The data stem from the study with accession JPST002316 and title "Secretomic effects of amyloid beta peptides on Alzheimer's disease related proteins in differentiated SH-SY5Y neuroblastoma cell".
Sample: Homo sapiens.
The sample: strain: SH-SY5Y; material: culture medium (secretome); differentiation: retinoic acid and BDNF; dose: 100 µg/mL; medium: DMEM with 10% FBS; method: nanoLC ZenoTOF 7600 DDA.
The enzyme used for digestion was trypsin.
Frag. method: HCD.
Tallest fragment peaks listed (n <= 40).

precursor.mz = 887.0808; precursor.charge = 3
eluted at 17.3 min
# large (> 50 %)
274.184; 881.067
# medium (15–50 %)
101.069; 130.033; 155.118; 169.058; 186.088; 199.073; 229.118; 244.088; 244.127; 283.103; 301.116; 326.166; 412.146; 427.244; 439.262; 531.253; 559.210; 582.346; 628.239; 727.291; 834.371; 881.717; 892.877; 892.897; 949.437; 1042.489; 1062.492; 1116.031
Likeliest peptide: QDGQFSVLFTKCDSSPDSAEDVRK (confidence 0.60) or other (confidence 0.40)
Ions assigned: 101.07 -> a1, 244.09 -> b2, 283.10 -> b3-18, 301.12 -> b3, 412.15 -> b4-17, 559.21 -> b5-17, 881.07 -> parent-18^3, 892.90 -> y16^2, 949.44 -> y17^2, 1042.49 -> y19^2, 1116.03 -> y20^2